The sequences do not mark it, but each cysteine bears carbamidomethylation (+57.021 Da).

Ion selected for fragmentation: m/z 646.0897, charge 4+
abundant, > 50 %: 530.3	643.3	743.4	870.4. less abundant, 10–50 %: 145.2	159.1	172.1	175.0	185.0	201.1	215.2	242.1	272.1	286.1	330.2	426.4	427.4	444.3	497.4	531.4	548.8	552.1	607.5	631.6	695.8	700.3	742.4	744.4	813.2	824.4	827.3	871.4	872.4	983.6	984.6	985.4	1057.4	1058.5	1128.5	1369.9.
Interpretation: SGNADELREELGDVLLQVLFHAR, probability 90%
Molecular formula: C112H181N33O37
Theoretical neutral mass: 2580.3296 Da
Error: +0.0 ppm
Protein match: Nucleoside triphosphate pyrophosphohydrolase (mazG, A0R3C4)
Organism: Mycolicibacterium smegmatis
Measured neutral mass: 2580.330 Da
Residues the ladder does not order: S1-G2, N3-A4, D5-L11, G12-V14, F20-A22
Fragment matches:
145.2  b(2)
175.0  y(1)
242.1  b(3)-NH3
330.2  b(4)
530.3  y(4)
531.4  y(4) M+1
548.8  y(9)++
607.5  b(11)++
643.3  y(5)
742.4  y(6)
743.4  b(14)++
813.2  y(21)+++
870.4  y(7)
871.4  y(7) M+1
983.6  y(8)
984.6  y(8) M+1

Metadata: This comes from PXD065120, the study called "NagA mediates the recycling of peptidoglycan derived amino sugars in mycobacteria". The biological material was derived from Mycolicibacterium smegmatis. Sample details: material: whole cells; medium: Middlebrook 7H9; time: mid-exponential phase (OD600 0.8); genotype: nagA deletion mutant. The digestion used trypsin. Note that the instrument was Orbitrap Fusion. Fragment m/z values are accurate only to about 0.5.